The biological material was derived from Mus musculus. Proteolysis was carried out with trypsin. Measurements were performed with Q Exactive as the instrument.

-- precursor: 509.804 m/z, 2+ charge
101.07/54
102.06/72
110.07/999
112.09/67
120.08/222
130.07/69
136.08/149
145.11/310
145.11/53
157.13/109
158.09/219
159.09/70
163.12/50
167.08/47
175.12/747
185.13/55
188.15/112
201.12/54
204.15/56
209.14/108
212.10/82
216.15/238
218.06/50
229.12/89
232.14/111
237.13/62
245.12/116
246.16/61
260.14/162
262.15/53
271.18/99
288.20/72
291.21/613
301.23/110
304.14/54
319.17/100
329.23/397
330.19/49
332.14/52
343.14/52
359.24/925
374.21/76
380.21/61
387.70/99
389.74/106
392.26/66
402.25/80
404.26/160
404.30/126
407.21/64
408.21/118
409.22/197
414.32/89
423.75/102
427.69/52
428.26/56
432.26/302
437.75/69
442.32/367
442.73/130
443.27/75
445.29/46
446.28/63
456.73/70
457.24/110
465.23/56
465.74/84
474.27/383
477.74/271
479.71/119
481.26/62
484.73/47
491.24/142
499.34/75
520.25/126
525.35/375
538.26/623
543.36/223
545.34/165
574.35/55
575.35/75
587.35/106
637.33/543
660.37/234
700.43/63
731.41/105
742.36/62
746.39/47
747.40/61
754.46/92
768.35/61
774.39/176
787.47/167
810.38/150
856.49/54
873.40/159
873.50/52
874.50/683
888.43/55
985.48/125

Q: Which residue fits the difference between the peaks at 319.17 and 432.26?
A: A residue mass of 113.08, that of leucine or isoleucine (L/I), matches the observed gap of 113.09.

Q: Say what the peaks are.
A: {"immonium R-17": 112.09, "cleaved tag": 145.11, "y1-17": 158.09, "y1": 175.12, "a1": 204.15, "b1": 232.14, "y2-17": 271.18, "y2": 288.20, "b2": 319.17, "y3": 359.24, "a3": 404.26, "b3": 432.26, "y4-17": 457.24, "y4": 474.27, "b4": 545.34, "y5": 587.35, "b5": 660.37, "y6": 700.43, "b6": 731.41, "y7": 787.47}

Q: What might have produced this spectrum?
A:
1) [iTRAQ4plex]-SSLIN[Deamidated]ALR (secure)

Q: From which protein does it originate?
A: Interferon-inducible GTPase 5 (Irgc, Q8C262), residues 66 to 73; the same sequence is also encoded elsewhere (other genes: 2).

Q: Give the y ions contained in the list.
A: y1, y2, y3, y4, y5, y6 and y7.